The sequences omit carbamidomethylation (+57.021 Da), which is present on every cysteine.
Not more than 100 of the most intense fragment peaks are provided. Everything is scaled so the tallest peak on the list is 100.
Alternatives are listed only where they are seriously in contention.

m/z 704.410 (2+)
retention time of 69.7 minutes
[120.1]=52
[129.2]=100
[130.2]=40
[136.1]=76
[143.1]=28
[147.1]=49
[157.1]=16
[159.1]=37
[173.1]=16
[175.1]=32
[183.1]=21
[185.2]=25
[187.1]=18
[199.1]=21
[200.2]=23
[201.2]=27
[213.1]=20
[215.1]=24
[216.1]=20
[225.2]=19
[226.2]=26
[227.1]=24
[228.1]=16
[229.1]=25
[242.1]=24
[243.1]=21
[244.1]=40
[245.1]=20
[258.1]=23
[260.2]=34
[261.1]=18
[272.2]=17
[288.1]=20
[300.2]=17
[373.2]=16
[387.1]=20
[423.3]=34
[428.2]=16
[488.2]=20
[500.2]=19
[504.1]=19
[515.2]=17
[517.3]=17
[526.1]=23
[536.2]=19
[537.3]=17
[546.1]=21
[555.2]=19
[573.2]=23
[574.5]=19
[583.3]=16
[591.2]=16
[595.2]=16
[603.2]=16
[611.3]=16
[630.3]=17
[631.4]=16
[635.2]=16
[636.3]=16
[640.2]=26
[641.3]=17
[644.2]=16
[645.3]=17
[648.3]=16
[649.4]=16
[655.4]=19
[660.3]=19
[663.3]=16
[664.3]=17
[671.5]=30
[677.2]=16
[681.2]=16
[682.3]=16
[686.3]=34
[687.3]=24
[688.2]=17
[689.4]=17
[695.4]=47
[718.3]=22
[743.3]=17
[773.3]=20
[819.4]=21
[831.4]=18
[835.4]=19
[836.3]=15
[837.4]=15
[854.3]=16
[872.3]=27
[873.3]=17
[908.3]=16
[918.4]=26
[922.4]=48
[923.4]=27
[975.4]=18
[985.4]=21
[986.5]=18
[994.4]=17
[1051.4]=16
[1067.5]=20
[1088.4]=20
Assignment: (ac)-SLDKSSIVIYIK
Reliability: 99%
Molecular formula: C65H110N14O20
Share of listed intensity explained: 31%
Backbone bonds with an ion: 9 of 11
Marked peaks: 129.2 -> y1-H2O | 136.1 -> imm. Y | 147.1 -> y1 | 215.1 -> a2 | 225.2 -> b2-H2O | 242.1 -> y2-H2O | 260.2 -> y2 | 423.3 -> y3 | 526.1 -> y9++ | 536.2 -> y4 | 555.2 -> b5-H2O | 573.2 -> b5 | 635.2 -> y5 | 660.3 -> b6 | 695.4 -> parent-H2O++ | 773.3 -> b7 | 835.4 -> y7 | 872.3 -> b8 | 873.3 -> b8 isotope | 922.4 -> y8 | 923.4 -> y8 isotope | 985.4 -> b9

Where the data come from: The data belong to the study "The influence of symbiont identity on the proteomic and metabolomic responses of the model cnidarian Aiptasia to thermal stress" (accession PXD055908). Sample: Exaiptasia diaphana. Sample details: material: host tissue fraction (symbionts removed). Protease: trypsin. Instrument: Orbitrap Fusion Lumos, HCD. Fragments were measured at unit resolution, so match them within 0.5 m/z.